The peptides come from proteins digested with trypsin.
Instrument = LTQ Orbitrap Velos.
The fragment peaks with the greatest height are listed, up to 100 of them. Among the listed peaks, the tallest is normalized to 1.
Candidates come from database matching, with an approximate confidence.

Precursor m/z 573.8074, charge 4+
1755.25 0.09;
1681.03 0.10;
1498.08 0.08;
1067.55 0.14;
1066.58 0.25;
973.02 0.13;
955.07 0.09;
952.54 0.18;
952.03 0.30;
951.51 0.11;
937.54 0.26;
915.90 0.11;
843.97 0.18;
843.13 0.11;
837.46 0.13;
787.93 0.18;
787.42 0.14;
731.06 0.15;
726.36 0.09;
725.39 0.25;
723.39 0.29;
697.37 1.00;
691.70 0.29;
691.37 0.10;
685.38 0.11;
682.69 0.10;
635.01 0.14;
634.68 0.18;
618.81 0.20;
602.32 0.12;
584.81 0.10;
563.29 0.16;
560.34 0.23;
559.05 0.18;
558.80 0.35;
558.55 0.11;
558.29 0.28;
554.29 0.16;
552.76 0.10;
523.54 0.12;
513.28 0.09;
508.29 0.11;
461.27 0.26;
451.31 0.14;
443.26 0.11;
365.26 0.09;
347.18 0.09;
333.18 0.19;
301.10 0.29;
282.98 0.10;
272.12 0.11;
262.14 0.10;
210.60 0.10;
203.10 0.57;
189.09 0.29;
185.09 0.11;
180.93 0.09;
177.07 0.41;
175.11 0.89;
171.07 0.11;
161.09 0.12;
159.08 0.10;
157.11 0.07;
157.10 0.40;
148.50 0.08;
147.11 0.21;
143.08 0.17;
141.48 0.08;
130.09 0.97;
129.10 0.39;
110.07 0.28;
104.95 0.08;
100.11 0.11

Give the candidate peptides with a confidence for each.
TTSTSQLKEIHETLYVKADK
Confidence: 0.99

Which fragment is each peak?
| m/z | ion |
|---|---|
| 147.11 | y1 |
| 262.14 | y2 |
| 333.18 | y3 |
| 461.27 | y4 |
| 560.34 | y5 |
| 723.39 | y6 |
| 937.54 | y8 |
| 1066.58 | y9 |
| 602.32 | y10 2+ |
| 787.42 | y13 2+ |
| 843.97 | y14 2+ |
| 951.51 | y16 2+ |
| 634.68 | y16 3+ |
| 697.37 | y18 3+ |
| 731.06 | y19 3+ |
| 203.10 | b2 |
| 129.10 | y1-H2O |
| 130.09 | y1-NH3 |
| 443.26 | y4-H2O |
| 185.09 | b2-H2O |
| 272.12 | b3-H2O |
| 175.11 | a2 |
| 161.09 | internal TS-CO |
| 189.09 | internal TS |
| 110.07 | H immonium |
| 787.93 | y13 2+ isotope |

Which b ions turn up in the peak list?
b2.

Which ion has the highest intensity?
Ion y18 3+ is the peak at m/z 697.37: the last 18 residues (STSQLKEIHETLYVKADK), charge 3+.

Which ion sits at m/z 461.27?
The ion y4 gives the peak at m/z 461.27; it corresponds to the last 4 residues (KADK), charge 1+.

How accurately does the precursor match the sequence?
The calculated m/z equals 573.8075; accordingly, the error equals -0.2 ppm.